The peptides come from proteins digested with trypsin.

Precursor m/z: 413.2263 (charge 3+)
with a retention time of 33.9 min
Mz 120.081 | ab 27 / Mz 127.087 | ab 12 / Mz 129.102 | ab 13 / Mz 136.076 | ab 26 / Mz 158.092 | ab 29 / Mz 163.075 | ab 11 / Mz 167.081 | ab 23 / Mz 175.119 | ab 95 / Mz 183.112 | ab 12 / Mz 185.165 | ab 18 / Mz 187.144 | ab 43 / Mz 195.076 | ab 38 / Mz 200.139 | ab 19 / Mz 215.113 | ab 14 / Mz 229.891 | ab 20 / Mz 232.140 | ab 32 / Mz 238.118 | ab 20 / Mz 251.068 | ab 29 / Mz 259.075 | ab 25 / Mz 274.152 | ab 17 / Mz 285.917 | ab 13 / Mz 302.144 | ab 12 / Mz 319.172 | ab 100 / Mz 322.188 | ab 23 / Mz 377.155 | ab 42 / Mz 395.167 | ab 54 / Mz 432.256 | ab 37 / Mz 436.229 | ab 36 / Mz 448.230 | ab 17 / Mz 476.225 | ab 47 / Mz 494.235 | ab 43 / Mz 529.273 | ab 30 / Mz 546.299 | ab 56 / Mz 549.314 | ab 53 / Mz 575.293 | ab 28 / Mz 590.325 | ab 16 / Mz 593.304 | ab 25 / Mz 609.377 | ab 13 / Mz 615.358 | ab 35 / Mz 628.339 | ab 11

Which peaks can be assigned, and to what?
158.092,y1-NH3
175.119,y1
215.113,y2-NH3
232.140,y2
302.144,y3-NH3
319.172,y3
377.155,b3-H2O
395.167,b3
432.256,y4
476.225,b4-H2O
494.235,b4
529.273,y5-NH3
546.299,y5
575.293,b5-H2O
593.304,b5
628.339,y6-NH3

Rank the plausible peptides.
EQHVVVNLSGR
Chance of being right: 0.99